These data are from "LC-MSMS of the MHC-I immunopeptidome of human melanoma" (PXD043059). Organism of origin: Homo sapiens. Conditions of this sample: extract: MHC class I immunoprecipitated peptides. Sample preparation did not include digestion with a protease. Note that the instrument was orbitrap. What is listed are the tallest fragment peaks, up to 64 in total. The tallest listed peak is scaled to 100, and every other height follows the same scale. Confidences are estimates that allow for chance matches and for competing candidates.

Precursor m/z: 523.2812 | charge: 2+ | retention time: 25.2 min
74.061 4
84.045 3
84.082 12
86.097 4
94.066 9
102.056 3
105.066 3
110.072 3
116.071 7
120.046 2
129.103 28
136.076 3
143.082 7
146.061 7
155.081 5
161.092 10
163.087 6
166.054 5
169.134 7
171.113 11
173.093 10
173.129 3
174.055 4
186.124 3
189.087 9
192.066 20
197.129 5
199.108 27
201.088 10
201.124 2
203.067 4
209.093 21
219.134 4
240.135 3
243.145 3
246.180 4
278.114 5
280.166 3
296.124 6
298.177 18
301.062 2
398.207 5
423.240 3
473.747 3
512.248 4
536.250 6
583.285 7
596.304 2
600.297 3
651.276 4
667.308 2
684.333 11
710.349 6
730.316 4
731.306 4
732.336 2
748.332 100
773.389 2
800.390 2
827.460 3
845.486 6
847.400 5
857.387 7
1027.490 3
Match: AEAEKDGVKV
Match probability: 60%
Also possible: nothing close
Annotated peaks:
246.18,y2
845.49,y8
423.24,y8^2+
201.09,b2
800.39,b8
827.46,y8-H2O
173.09,a2
84.05,Imm-E-H2O
84.08,Imm-K-NH3
102.06,Imm-E
Another precursor seems to contribute: TPVPDGKNAM(ox), 2+, precursor 523.25. Ions: y1 166.05, b2 199.11, b3 298.18, y5 536.25, y6 651.28, y7 748.33, y8 847.40